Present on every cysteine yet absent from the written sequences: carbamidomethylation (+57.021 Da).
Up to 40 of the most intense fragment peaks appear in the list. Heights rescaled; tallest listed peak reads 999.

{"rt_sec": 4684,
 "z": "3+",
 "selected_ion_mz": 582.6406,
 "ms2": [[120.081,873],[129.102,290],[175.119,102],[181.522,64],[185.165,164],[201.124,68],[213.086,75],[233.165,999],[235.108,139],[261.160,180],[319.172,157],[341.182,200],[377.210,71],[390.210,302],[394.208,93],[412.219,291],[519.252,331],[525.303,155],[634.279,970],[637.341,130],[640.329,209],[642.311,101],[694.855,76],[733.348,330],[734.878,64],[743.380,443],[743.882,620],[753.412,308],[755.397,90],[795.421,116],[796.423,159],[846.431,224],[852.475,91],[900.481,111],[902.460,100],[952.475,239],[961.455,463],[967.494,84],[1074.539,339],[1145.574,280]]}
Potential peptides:
1. FLPDKAIDLVDEAGSR - confident
Precursor error: +0.2 ppm
Intensity explained: 78%
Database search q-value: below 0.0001
Residues the ladder does not order: F1-L2, G14-S15
Explained peaks: 120.081 is immonium F | 175.119 is y1 | 213.086 is int PD | 233.165 is a2 | 261.160 is b2 | 319.172 is y3 | 341.182 is int PDK | 390.210 is y4 | 412.219 is int PDKA | 519.252 is y5 | 525.303 is int PDKAI | 634.279 is y6 | 637.341 is y12^2 | 640.329 is int PDKAID | 694.855 is y13^2 | 733.348 is y7 | 743.380 is y14^2 | 743.882 is y14^2 13C | 846.431 is y8 | 900.481 is b8 | 961.455 is y9 | 1074.539 is y10 | 1145.574 is y11

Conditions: This one is from Lathyrus oleraceus. Sample details: material: chloroplast membrane fraction; extract: sucrose gradient membrane fraction, in-gel tryptic digest. The sample was digested using trypsin. MS instrument: Orbitrap Eclipse.